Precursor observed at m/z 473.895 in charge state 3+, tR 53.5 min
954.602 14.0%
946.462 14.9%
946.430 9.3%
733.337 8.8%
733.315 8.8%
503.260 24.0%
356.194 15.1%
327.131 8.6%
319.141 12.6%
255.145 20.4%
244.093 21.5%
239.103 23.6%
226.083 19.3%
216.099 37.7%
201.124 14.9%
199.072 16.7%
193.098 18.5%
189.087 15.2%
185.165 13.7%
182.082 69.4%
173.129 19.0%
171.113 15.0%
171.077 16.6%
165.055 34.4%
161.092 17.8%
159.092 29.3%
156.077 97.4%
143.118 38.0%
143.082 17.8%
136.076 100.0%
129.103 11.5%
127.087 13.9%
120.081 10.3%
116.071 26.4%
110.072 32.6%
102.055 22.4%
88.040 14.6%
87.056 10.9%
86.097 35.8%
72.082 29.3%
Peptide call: STVWNVEEHRY
Certainty: probable, 85%
Competing matches: -
Formula: C63H90N18O20 | Monoisotopic mass: 1418.6579 Da | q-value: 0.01 | Observed mass: 1418.663 Da
Peak assignments:
imm. V 72.082
imm. N 87.056
imm. E 102.055
imm. H 110.072
imm. Y 136.076
imm. W 159.092
a2 161.092
b2-18 171.077
y1 182.082
b2 189.087
y5 733.337
y7 946.430

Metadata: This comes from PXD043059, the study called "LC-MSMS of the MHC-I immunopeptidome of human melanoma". Material from Homo sapiens was analysed. Sample details: extract: MHC class I immunoprecipitated peptides. Digestion protocol: none (no protease). Source instrument: orbitrap.